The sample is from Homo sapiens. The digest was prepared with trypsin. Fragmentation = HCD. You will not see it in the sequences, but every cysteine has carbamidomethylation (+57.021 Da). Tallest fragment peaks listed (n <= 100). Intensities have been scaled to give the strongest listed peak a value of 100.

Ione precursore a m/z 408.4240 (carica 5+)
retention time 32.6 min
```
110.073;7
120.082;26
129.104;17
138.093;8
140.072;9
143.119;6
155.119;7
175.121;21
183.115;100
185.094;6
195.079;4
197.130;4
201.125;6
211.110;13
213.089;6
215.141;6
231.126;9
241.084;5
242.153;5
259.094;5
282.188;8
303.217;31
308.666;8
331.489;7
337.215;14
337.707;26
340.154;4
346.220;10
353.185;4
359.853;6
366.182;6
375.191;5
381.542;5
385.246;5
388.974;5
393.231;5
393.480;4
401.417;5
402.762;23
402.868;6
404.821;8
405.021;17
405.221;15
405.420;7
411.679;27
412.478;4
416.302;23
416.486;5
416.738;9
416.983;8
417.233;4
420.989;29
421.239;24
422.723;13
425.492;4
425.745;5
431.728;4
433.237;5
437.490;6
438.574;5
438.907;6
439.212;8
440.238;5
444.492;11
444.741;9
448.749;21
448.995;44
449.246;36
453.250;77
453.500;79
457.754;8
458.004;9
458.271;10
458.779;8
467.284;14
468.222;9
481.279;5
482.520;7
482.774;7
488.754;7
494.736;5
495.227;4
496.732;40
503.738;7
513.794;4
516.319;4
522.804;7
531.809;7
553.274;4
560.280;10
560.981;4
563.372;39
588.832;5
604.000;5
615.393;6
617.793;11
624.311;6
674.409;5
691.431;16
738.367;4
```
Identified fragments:
m/z 110.073: immonium H
m/z 120.082: immonium F
m/z 175.121: y1
m/z 183.115: a2
m/z 211.110: b2
m/z 282.188: y4(2+)
m/z 303.217: y2
m/z 337.707: y5-NH3(2+)
m/z 340.154: b3
m/z 346.220: y5(2+)
m/z 402.762: y6(2+)
m/z 404.821: p-H2O(5+)
m/z 405.021: p-NH3(5+)
m/z 405.221: p-NH3(5+) isotope
m/z 405.420: p-NH3(5+) 2nd isotope
m/z 416.302: y3
m/z 422.723: b7-H2O(2+)
m/z 431.728: b7(2+)
m/z 438.574: y10(3+)
m/z 438.907: y10(3+) isotope
m/z 467.284: y7(2+)
m/z 481.279: y11(3+)
m/z 488.754: b8(2+)
m/z 522.804: y8-H2O(2+)
m/z 531.809: y8(2+)
m/z 553.274: b9(2+)
m/z 563.372: y4
m/z 588.832: y9(2+)
m/z 617.793: b10(2+)
m/z 674.409: y5-NH3
m/z 691.431: y5
m/z 738.367: b12(2+)
First choice: [-17.0265]-QVEEKKHNEEIQFLKR
Posterior probability: 0.99
Mods: cyclisation to pyroglutamate on the N-terminus
Monoisotopic mass: 2037.0643 Da
Explained intensity: 39%
Protein: Axonemal dynein light intermediate polypeptide 1 (DNALI1, O14645)
Residues: 226-241
Order not fixed by the main ion series: Q1-V2, E4-K5